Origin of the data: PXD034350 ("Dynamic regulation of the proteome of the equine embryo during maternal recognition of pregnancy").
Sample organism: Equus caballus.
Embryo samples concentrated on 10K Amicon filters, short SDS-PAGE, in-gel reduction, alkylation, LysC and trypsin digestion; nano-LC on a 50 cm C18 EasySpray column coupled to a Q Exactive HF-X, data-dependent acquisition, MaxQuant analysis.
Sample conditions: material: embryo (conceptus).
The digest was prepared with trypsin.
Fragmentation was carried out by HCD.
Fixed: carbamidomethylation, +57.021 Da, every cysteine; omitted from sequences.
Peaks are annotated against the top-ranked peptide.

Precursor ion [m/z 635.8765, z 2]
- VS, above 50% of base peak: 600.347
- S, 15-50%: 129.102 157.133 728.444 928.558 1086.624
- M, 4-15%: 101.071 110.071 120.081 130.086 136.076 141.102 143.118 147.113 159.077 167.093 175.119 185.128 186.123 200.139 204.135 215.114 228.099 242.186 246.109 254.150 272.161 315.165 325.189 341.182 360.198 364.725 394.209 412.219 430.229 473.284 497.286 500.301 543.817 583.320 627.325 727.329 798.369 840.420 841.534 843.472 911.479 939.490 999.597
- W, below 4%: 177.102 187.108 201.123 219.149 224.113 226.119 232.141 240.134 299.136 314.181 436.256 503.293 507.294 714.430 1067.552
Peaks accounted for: nothing assigned
Candidates: no reliable match
Observed mass: 1269.738 Da